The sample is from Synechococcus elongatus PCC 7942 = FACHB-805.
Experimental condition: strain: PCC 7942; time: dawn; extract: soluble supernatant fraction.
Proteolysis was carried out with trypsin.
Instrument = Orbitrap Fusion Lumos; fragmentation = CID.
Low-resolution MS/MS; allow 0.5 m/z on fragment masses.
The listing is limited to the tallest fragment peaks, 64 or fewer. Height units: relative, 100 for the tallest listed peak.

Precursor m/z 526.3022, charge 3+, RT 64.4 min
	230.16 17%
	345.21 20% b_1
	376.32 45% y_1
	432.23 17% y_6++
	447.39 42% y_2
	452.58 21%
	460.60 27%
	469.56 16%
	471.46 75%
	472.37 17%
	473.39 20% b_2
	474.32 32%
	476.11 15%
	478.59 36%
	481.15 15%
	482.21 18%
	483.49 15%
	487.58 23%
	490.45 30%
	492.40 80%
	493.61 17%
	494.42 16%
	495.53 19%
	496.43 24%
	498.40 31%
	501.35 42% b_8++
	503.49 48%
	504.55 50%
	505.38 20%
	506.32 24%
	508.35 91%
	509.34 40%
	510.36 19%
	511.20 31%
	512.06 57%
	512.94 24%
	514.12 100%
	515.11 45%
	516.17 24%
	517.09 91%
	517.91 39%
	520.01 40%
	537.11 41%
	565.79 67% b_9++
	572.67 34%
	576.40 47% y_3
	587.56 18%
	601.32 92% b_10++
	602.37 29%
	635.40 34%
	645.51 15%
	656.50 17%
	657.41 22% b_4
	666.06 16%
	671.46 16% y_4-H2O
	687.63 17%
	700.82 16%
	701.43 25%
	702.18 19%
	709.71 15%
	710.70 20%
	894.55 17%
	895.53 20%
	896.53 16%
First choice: [+229.1629]-DQAIGSSLEAK[+229.1629]
Confidence: 99%
Mods: a TMT 6/10/11-plex tag on the N-terminus and a TMT 6/10/11-plex tag on K11
Molecular formula: C62[13C]8H119N15[15N]2O23
Error: -1.7 ppm
Explained intensity: 21%
Bonds covered: 7 of 10
Measured neutral mass: 1575.885 Da
Order not fixed by the main ion series: A3-I4, S6-L8